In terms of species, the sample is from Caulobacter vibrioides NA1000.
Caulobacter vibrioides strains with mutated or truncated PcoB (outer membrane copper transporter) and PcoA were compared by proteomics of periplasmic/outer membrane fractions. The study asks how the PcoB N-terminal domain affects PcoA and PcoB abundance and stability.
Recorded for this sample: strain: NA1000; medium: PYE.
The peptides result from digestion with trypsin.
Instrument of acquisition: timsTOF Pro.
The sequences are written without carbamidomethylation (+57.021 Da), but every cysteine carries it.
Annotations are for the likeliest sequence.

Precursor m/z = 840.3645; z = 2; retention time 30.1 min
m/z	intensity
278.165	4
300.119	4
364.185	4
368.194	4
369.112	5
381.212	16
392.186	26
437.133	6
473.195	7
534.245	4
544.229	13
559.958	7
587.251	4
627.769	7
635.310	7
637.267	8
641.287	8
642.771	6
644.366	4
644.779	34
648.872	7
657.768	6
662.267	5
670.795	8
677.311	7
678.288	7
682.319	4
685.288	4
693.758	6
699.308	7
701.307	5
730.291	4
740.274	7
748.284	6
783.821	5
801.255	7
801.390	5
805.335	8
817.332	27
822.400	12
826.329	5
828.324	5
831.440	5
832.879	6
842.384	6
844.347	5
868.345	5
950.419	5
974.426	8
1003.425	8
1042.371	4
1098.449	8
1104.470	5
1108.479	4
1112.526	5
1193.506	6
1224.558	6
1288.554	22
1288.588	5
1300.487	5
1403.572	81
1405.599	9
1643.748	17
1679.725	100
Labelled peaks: 300.12 internal DPS, 364.19 a_3, 381.21 y_3, 392.19 b_3, 437.13 internal SM[+15.9949]SD, 544.23 y_9-NH3^2, 587.25 y_10-H2O^2, 644.78 y_11^2, 677.31 b_6, 783.82 y_13^2, 817.33 y_7, 950.42 b_8, 1003.43 y_8, 1104.47 y_9, 1288.55 y_11, 1403.57 y_12, 1679.73 precursor
Match: LYDPSTWSM[+15.9949]SDYAK - 99%
Elemental formula: C75H106N16O26S; Calculated monoisotopic mass: 1678.7185 Da; Precursor mass error: -2.4 ppm; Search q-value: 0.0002; Protein: Flagellar hook protein FlgE (flgE, P35806); Location: 308-321; Taxon: Caulobacter vibrioides; Precursor neutral mass: 1678.714 Da; Order taken from the database: P4-S5, M9-D11, Y12-K14